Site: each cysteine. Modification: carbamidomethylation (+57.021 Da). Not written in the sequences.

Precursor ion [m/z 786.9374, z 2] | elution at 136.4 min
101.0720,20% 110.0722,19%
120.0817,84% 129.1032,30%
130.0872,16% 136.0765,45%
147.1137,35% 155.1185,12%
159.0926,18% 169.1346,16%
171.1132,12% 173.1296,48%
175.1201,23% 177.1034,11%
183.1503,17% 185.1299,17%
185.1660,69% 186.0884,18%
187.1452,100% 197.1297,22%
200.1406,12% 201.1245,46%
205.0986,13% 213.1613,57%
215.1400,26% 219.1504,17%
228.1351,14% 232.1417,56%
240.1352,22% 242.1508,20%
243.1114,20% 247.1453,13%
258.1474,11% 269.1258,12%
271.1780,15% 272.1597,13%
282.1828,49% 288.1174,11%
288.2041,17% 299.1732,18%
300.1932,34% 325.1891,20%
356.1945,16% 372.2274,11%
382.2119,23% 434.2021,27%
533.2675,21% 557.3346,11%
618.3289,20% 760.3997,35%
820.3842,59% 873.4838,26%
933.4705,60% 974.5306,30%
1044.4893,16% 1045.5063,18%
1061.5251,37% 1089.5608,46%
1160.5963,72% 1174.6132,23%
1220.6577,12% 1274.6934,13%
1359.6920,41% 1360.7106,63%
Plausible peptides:
#1 VLSIADTLNLVSDGR: 0.99
Modifications: none | Elemental formula: C67H117N19O24 | Bonds covered: 11 of 14 | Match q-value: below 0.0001
Peak labels: 175.1201 -> y1; 232.1417 -> y2; 434.2021 -> y4; 533.2675 -> y5; 760.3997 -> y7; 873.4838 -> y8; 974.5306 -> y9; 1089.5608 -> y10; 1160.5963 -> y11; 1360.7106 -> y13; 213.1613 -> b2; 300.1932 -> b3; 282.1828 -> b3-H2O; 185.1660 -> a2; 272.1597 -> int SIA

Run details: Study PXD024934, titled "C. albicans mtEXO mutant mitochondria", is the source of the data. Source organism: Candida albicans. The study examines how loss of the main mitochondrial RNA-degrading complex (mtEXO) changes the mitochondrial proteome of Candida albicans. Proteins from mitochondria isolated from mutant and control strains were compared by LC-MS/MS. The sample: material: isolated mitochondria; extract: FASP trypsin digest. Proteins were cut into peptides with trypsin. Instrument used: LTQ Orbitrap Elite. Fragmentation used: HCD.